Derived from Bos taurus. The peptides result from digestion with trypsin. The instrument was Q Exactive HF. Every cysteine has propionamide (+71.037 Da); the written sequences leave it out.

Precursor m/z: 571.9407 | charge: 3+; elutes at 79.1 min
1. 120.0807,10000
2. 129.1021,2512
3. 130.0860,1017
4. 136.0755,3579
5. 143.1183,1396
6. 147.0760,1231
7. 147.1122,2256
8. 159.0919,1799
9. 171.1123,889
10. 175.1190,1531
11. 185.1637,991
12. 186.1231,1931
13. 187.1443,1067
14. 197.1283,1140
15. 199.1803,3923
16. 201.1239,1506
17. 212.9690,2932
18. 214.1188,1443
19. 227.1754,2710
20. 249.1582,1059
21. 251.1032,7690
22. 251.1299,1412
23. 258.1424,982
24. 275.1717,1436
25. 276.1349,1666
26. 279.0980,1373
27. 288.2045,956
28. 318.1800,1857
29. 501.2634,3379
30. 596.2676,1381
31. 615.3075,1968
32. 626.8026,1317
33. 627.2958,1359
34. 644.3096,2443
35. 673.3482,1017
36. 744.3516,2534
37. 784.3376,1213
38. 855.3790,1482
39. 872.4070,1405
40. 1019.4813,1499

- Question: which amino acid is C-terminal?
  Lysine, written K.

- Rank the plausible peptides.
  * DYFGLVFQENPEQK (99%)

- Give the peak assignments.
  120.0807 -> imm(F), 129.1021 -> y1-H2O, 130.0860 -> y1-NH3, 136.0755 -> imm(Y), 143.1183 -> internal GL-CO, 147.1122 -> y1, 171.1123 -> internal GL, 251.1032 -> a2, 258.1424 -> y2-NH3, 275.1717 -> y2, 276.1349 -> internal FQ, 279.0980 -> b2, 318.1800 -> internal FGL, 501.2634 -> y4, 596.2676 -> b5, 615.3075 -> y5, 744.3516 -> y6, 855.3790 -> y7-NH3, 872.4070 -> y7, 1019.4813 -> y8

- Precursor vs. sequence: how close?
  Compared with the calculated m/z (571.9421), the error amounts to -2.5 ppm.